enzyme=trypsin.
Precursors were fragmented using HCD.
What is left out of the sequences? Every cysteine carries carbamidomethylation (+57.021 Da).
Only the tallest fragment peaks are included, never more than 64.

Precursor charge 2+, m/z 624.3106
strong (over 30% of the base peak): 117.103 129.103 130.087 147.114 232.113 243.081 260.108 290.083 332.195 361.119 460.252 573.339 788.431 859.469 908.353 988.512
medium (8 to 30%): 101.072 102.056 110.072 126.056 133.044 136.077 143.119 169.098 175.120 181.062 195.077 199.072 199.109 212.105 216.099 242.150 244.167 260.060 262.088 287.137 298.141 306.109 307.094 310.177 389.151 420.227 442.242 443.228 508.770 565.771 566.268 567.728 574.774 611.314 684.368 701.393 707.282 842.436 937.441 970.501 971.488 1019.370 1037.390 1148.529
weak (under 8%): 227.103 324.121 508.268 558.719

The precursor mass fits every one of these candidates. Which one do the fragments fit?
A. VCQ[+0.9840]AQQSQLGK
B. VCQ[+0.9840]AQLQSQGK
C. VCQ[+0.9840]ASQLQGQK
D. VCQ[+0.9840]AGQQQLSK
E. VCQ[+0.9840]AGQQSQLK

C, namely VCQ[+0.9840]ASQLQGQK.

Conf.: confident, 99%
Fragment annotation: 101.072 = imm Q, 129.103 = y1-H2O, 130.087 = y1-NH3, 133.044 = imm C(cam), 147.114 = y1, 216.099 = internal SQ, 232.113 = a2, 242.150 = internal QL, 260.108 = b2, 262.088 = internal CQ[+0.9840]-CO, 287.137 = internal ASQ, 290.083 = internal CQ[+0.9840], 332.195 = y3, 361.119 = internal CQ[+0.9840]A, 389.151 = b3, 442.242 = y4-H2O, 443.228 = y4-NH3, 460.252 = y4, 565.771 = y10-H2O^2, 566.268 = y10-H2O^2 iso1, 573.339 = y5, 574.774 = y10^2, 684.368 = y6-NH3, 701.393 = y6, 788.431 = y7, 842.436 = y8-NH3, 859.469 = y8, 970.501 = y9-H2O, 971.488 = y9-NH3, 988.512 = y9